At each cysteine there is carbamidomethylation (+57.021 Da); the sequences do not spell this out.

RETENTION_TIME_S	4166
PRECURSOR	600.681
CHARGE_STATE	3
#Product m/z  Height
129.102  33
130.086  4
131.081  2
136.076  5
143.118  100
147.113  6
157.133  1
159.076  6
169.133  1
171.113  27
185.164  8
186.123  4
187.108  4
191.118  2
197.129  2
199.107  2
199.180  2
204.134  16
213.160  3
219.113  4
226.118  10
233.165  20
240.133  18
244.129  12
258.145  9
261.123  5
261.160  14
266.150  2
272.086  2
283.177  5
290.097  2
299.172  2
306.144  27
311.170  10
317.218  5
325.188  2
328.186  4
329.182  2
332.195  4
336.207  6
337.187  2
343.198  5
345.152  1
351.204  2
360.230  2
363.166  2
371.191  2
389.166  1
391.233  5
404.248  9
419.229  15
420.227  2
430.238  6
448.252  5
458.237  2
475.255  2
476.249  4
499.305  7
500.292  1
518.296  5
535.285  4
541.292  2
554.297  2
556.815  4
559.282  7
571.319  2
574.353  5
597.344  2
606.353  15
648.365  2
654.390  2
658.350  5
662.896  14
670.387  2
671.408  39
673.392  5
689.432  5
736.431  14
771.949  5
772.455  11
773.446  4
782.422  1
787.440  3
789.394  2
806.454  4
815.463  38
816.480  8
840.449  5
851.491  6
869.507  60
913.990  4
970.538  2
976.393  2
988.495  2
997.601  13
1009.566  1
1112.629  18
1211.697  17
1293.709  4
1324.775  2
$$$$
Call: GISAFIVDKPTPGLSLGK
Estimated confidence: 99%
Modifications: none; Theoretical neutral mass: 1799.0193 Da; Explained intensity: 83%; Backbone bonds with an ion: 15 of 17; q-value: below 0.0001; From protein: Short-chain specific acyl-CoA dehydrogenase, mitochondrial (A0A7M6UVL9); Neutral mass: 1799.021 Da
Annotation: y1-H2O = 129.102; y1-NH3 = 130.086; internal-SA-CO = 131.081; a2 = 143.118; y1 = 147.113; internal-SA = 159.076; b2 = 171.113; internal-IV-CO = 185.164; y2-H2O = 186.123; y2-NH3 = 187.108; internal-AF-CO = 191.118; internal-PT = 199.107; y2 = 204.134; internal-IV = 213.160; internal-AF = 219.113; internal-FI-CO = 233.165; b3-H2O = 240.133; internal-DK = 244.129; b3 = 258.145; internal-FI = 261.160; internal-SAF = 306.144; b4-H2O = 311.170; y3 = 317.218; internal-IVD = 328.186; b4 = 329.182; internal-AFI = 332.195; y7++ = 336.207; internal-VDK = 343.198; internal-FIV = 360.230; y4 = 404.248; internal-ISAF = 419.229; a5 = 448.252; b5-H2O = 458.237; internal-FIVD = 475.255; b5 = 476.249; y10++ = 499.305; y11++ = 556.815; b6-H2O = 571.319; y6 = 574.353; y12-H2O++ = 597.344; y12++ = 606.353; y13++ = 662.896; b7-H2O = 670.387; y7 = 671.408; y14++ = 736.431; y15++ = 771.949; y8 = 772.455; y16-H2O++ = 806.454; y16++ = 815.463; y9-H2O = 851.491; y9 = 869.507; y10 = 997.601; y11 = 1112.629; y12 = 1211.697; y13 = 1324.775

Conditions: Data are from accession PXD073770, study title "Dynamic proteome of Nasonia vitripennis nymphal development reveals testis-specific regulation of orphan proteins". This one is from Nasonia vitripennis. Protease used: trypsin. The mass spectrometer used for acquisition was Q Exactive HF.